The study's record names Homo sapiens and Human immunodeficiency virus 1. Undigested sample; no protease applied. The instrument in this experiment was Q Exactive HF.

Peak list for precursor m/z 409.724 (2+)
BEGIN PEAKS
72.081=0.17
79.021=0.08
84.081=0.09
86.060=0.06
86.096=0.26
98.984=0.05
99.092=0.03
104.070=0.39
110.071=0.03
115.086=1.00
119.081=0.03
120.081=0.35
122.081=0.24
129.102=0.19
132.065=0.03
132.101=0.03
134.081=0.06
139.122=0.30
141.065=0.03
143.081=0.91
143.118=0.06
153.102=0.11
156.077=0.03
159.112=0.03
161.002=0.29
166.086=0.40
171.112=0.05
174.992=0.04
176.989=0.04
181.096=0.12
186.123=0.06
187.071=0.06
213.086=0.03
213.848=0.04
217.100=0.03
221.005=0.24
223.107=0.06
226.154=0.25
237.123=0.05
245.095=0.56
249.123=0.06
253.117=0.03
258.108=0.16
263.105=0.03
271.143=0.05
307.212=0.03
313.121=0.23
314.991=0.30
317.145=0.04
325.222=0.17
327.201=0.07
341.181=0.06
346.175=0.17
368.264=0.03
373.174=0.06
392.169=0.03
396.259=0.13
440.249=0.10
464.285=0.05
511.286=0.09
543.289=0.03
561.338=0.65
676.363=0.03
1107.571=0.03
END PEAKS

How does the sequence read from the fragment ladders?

Converting the precursor at m/z 409.724 (2+) to neutral mass gives 817.433 Da.

y series (read from the C-terminus; start 19.018, water plus a proton):
y1 166.086: +147.068 = F
y2 237.123: +71.037 = A
y4 464.285: +227.162 = a gap consistent with K + V
y5 561.338: +97.053 = P
y6 676.363: +115.025 = D
Last y ion to MH+: 142.08 = tentatively A + A

b series, reading in from the N-terminus, initial value a proton (1.007):
b2 143.081: +142.074 = tentatively A + A
b3 258.108: +115.027 = D

That gives {142.074}DP{227.162}AF; these steps do not settle the rest.

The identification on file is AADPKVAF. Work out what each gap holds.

142.074 = AA (calculated 142.074)
227.162 = KV (calculated 227.163)
The whole peptide comes to 817.433 Da, against 817.433 measured.

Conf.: 98%
Interpreted peaks: 72.081: imm V; 84.081: imm K-NH3; 115.086: a2; 120.081: imm F; 143.081: b2; 166.086: y1; 237.123: y2; 258.108: b3; 325.222: internal-PKV; 341.181: internal-DPK; 396.259: internal-PKVA; 440.249: internal-DPKV; 464.285: y4; 561.338: y5; 676.363: y6